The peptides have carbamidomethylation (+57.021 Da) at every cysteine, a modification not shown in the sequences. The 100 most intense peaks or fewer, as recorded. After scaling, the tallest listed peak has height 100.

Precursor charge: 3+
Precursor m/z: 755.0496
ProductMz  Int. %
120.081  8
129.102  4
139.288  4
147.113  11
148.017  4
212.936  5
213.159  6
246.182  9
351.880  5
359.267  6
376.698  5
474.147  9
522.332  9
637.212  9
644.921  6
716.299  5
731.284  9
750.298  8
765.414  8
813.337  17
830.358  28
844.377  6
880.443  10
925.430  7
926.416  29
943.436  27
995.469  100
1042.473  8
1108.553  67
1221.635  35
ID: VNTQEEEIVLIDDNEYIVK (confidence 0.99)
Modified residues: none
Molecular formula: C99H159N23O37
Precursor mass error: +0.1 ppm
Bonds covered: 11 of 18
Protein match: Centrosome-associated zinc finger protein CP190 (LOC113503303, A0A7E5WJU0)
Order not fixed by the main ion series: V1-E7, N14-E15
Labelled peaks:
ion	m/z
y1-H2O	129.10
y1	147.11
IV internal	213.16
y2	246.18
y3	359.27
DDNE internal	474.15
y4	522.33
y6	765.41
b7-NH3	813.34
b7	830.36
y7	880.44
b8-H2O	925.43
b8-NH3	926.42
b8	943.44
y8	995.47
y9	1108.55
y10	1221.64

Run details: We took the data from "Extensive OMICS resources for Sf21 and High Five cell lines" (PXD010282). Species listed for the study: Spodoptera frugiperda and Trichoplusia ni. Sample conditions: strain: High Five; material: cells; extract: tryptic peptides, high pH reversed-phase prefractionated; method: MaxQuant Andromeda peak list, HCD FTMS. Proteolysis: trypsin. The peak lists were processed by MaxQuant, which moves fragments of known charge to their 1+ m/z.